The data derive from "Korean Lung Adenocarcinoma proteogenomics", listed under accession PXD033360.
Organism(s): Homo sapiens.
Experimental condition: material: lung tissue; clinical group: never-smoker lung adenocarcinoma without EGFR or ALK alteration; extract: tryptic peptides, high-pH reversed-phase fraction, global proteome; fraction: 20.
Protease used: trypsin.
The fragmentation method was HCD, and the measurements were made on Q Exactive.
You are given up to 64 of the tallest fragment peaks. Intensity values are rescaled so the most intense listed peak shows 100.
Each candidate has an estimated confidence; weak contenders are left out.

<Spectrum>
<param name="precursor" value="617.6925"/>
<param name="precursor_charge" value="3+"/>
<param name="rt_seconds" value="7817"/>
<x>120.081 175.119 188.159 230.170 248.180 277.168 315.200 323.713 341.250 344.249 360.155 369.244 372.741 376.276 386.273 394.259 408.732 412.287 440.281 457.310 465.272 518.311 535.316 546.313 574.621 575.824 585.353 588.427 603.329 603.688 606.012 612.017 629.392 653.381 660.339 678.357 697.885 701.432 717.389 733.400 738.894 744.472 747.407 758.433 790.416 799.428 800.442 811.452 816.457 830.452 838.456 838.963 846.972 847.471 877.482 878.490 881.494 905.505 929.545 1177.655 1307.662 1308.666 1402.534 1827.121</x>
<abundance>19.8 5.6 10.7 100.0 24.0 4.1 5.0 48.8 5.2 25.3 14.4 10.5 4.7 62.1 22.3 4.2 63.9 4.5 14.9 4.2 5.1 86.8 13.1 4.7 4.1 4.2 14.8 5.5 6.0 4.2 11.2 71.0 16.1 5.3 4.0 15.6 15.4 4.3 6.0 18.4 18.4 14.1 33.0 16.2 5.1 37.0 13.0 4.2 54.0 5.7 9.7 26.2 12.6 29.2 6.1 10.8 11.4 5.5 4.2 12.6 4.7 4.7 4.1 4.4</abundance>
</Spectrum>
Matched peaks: 376.276 y1 +K[TMT6plex], 323.713 y3^2 +NR, 518.311 y6^2 +LFE, 575.824 y7^2 +D, 697.885 y9^2 +PF, 733.400 y10^2 +A, 386.273 b1 +[TMT6plex]-R, 457.310 b2 +A, 701.432 b4 +PF, 816.457 b5 +D, 408.732 b5^2, 929.545 b6 +L, 465.272 b6^2, 603.329 b8^2 +FE, 629.392 y3-17, 315.200 y3-17^2, 758.433 y4-17, 905.505 y5-17, 440.281 b2-17, 799.428 b5-17, 612.017 precursor-17^3, 360.155 int. PFD, 120.081 F immonium, 230.170 cleaved tag
Putative peptide: [TMT6plex]-RAPFDLFENRK[TMT6plex] - confident
Mods: a TMT 6/10/11-plex tag on the N-terminus and a TMT 6/10/11-plex tag on K11 | Chemical formula: C79[13C]8H137N21[15N]2O21 | Error: -0.6 ppm | Matched intensity: 63% | Bonds covered: 7 of 10 | Protein: Heat shock protein HSP 90-alpha (HSP90AA1, P07900) | Order not fixed by the main ion series: P3-F4, F7-E8, N9-R10